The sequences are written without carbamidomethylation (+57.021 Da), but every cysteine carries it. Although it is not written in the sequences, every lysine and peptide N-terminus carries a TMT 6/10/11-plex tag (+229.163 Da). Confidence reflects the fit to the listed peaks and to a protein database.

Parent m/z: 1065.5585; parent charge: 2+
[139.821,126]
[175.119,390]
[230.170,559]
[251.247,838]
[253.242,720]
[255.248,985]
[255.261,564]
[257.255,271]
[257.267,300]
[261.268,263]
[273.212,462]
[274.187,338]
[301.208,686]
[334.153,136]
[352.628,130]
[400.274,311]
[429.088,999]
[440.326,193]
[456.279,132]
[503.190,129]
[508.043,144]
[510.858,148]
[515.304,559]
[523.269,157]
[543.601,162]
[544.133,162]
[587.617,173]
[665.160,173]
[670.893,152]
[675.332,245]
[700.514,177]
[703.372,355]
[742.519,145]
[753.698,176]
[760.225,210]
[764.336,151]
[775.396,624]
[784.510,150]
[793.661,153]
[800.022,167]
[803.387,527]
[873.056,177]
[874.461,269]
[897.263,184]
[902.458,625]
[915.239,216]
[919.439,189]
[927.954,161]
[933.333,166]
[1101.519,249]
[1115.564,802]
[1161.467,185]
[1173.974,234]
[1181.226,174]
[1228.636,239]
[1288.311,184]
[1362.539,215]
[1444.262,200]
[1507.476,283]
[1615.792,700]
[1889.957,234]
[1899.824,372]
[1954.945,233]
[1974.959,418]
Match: AVDCQVLPVSEATQEVR
How sure: 99%
Mods: only the fixed ones | Elemental formula: C87[13C]4H153N24[15N]O31S | Error: +1.6 ppm | Matched intensity: 40% | Backbone bonds with an ion: 11 of 16 | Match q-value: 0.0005 | Taxon: Cyprinodon variegatus
Matched peaks: 175.119 = y1, 230.170 = intact tag, 273.212 = a1, 274.187 = y2, 301.208 = b1, 400.274 = b2, 503.190 = internal VDCQ, 515.304 = b3, 675.332 = b4, 703.372 = y6, 775.396 = a5, 803.387 = b5, 874.461 = a6, 902.458 = b6, 919.439 = y8, 1115.564 = y10, 1228.636 = y11, 1615.792 = y14

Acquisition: organism=Cyprinodon variegatus. The study asks how the synthetic estrogen ethinyl estradiol changes the liver proteome of adult male sheepshead minnow. Fish were exposed to 100 ng/L ethinyl estradiol or a DMSO solvent control for 7 days. Five pools per treatment, each of three fish, were labelled in one TMT10-plex set and split into 8 fractions. Peptides were generated by digestion with trypsin. MS instrument: LTQ Orbitrap Elite.